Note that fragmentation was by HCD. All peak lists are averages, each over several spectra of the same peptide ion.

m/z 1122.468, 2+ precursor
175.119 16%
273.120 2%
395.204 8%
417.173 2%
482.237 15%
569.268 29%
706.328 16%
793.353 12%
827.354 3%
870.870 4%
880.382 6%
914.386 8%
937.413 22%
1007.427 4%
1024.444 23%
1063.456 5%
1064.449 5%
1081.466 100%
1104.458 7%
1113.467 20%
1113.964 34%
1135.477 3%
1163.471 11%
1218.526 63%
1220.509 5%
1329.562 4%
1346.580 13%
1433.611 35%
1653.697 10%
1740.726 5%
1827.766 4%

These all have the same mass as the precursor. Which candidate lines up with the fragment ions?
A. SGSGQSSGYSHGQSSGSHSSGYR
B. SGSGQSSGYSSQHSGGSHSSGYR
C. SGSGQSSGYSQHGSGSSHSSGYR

C
b and y ions matched: 18 for A, 16 for B and 20 for C.

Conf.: 99%
Interpreted peaks: 175.119 (y1) | 273.120 (internal-SGQ) | 395.204 (y3) | 417.173 (b5) | 482.237 (y4) | 569.268 (y5) | 706.328 (y6) | 793.353 (y7) | 827.354 (y16(2+)) | 870.870 (y17(2+)) | 914.386 (y18(2+)) | 937.413 (y9) | 1007.427 (y10-NH3) | 1024.444 (y10) | 1063.456 (y11-H2O) | 1064.449 (y11-NH3) | 1081.466 (y11) | 1113.467 (precursor-H2O(2+)) | 1113.964 (precursor-NH3(2+)) | 1135.477 (a12) | 1163.471 (b12) | 1218.526 (y12) | 1329.562 (y13-NH3) | 1346.580 (y13) | 1433.611 (y14) | 1653.697 (y16) | 1740.726 (y17) | 1827.766 (y18)